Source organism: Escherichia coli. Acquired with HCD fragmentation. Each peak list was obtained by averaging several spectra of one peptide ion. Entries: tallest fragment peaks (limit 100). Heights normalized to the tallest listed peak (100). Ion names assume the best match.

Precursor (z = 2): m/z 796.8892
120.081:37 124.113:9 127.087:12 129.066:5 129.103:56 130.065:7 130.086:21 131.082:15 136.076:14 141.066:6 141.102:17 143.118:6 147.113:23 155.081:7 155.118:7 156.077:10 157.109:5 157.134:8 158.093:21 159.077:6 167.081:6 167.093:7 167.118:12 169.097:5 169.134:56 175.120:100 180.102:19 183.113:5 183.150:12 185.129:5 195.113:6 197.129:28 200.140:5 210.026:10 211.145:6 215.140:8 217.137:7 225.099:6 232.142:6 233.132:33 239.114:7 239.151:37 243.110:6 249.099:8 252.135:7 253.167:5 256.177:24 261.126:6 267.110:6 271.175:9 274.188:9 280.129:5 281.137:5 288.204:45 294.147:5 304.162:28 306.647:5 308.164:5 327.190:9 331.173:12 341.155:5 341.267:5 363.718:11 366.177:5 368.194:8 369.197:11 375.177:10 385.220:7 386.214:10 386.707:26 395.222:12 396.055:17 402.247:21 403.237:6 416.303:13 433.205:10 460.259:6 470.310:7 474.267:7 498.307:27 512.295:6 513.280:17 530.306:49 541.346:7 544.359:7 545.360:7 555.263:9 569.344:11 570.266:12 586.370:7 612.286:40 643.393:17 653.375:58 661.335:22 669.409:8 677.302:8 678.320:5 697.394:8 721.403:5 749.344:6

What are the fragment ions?
175.12 (y1), 304.16 (y2), 555.26 (y5), 612.29 (y6), 749.34 (y7), 375.18 (y7(2+)), 256.18 (b2), 498.31 (b4), 569.34 (b5), 697.39 (b6), 157.11 (y1-H2O), 158.09 (y1-NH3), 239.15 (b2-NH3), 341.27 (a3), 470.31 (a4), 541.35 (a5), 669.41 (a6)

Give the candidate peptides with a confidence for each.
VRIEAQM[Oxidation]HGGGHER (prob. 99%)

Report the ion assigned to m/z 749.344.
m/z 749.344, ion y7, the last 7 residues (HGGGHER), charge 1+.

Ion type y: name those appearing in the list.
y1, y2, y5, y6 and y7.